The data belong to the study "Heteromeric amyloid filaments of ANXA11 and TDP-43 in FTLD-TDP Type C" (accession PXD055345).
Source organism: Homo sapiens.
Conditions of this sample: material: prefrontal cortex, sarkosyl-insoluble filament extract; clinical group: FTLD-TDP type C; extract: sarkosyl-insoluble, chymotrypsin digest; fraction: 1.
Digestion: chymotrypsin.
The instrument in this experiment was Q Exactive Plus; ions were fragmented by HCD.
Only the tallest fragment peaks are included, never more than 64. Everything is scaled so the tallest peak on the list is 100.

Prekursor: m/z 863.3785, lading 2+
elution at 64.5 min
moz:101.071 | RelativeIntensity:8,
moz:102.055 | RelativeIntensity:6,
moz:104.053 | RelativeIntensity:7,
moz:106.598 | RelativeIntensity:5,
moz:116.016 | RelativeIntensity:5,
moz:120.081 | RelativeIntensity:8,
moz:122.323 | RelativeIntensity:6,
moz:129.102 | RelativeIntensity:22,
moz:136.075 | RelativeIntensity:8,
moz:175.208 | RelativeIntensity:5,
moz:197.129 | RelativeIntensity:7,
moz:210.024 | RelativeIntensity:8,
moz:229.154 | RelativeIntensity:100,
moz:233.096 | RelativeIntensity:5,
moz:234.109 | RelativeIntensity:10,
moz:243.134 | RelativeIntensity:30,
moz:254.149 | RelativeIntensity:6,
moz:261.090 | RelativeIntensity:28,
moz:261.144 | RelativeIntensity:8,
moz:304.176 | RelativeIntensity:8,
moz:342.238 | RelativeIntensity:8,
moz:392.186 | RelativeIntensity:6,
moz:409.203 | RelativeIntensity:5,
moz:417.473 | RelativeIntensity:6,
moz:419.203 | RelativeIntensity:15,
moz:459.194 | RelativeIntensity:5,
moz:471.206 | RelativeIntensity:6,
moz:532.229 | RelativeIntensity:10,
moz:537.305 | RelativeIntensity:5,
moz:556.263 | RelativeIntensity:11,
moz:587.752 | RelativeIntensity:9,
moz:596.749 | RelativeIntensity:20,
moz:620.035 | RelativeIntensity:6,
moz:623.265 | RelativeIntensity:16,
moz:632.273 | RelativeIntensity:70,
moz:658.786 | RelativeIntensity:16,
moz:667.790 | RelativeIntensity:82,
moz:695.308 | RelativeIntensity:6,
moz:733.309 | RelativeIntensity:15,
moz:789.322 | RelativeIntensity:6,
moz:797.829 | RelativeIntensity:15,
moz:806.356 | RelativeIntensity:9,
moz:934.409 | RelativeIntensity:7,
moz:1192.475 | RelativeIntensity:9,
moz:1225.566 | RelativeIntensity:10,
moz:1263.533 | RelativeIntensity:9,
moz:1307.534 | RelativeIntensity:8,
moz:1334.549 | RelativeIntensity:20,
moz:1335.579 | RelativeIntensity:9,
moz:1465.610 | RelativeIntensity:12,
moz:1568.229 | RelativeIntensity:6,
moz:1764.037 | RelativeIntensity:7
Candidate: FRDHSYQEEAAMEL, probability 99%
Modifications: none
Formula: C74H108N20O26S
Theoretical neutral mass: 1724.7464 Da
Mass error: -2.3 ppm
Matched intensity: 62%
From protein: Myelin-oligodendrocyte glycoprotein (MOG, Q16653)
Taxon: Homo sapiens
Observed mass: 1724.742 Da
Explained peaks: 101.071 = Imm-Q, 102.055 = Imm-E, 104.053 = Imm-M, 120.081 = Imm-F, 136.075 = Imm-Y, 233.096 = internal-ME-28, 243.134 = y2-18, 261.090 = internal-ME, 261.144 = y2, 304.176 = b2, 392.186 = y3, 419.203 = b3, 459.194 = b7-17(2+), 532.229 = b8(2+), 556.263 = b4, 587.752 = b9-18(2+), 596.749 = b9(2+), 623.265 = b10-18(2+), 632.273 = b10(2+), 658.786 = b11-18(2+), 667.790 = b11(2+), 733.309 = b12(2+), 789.322 = b6-17, 797.829 = b13(2+), 806.356 = b6, 934.409 = b7, 1263.533 = b10, 1307.534 = y11, 1465.610 = b12